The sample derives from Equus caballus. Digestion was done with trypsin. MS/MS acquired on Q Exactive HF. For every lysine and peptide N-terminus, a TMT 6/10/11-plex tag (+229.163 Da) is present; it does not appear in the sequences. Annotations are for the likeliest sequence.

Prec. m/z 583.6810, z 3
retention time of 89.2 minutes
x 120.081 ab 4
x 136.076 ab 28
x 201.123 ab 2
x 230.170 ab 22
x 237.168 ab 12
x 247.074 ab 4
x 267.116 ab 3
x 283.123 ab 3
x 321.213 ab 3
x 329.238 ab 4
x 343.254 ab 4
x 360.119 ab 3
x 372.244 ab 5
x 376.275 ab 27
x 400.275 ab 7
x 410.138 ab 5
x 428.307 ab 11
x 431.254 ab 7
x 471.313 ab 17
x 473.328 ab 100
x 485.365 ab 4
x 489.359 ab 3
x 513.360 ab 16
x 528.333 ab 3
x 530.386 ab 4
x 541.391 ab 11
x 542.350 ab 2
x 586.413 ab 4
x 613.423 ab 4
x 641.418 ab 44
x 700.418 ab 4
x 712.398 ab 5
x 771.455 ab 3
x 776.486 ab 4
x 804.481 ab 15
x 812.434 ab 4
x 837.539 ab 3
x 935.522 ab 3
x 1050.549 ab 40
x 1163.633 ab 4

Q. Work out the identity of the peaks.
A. y2 (473.328), b4 (641.418), b7 (1050.549), imm(Y) (136.076), y1 (376.275), cleaved tag (230.170), b3 (513.360), b5 (804.481), y2²⁺ (237.168), b2 (400.275), internal YMD (410.138), b1 (343.254), b8 (1163.633), a4 (613.423), internal MD (247.074), a3 (485.365), a5 (776.486), y3 (586.413), b6 (935.522)

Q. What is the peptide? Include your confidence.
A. LGLQYMDLIPK
Match confidence: secure

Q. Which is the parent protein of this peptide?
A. LIM and cysteine-rich domains protein 1 (LMCD1, A0A9L0SPP5), residues 152 to 162.

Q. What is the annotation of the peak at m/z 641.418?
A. The peak at m/z 641.418 comes from b4, that is, the first 4 residues (LGLQ), charge 1+.

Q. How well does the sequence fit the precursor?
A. Calculated m/z 583.6843 implies an error of -5.7 ppm.

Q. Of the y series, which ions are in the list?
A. y1, y2 and y3.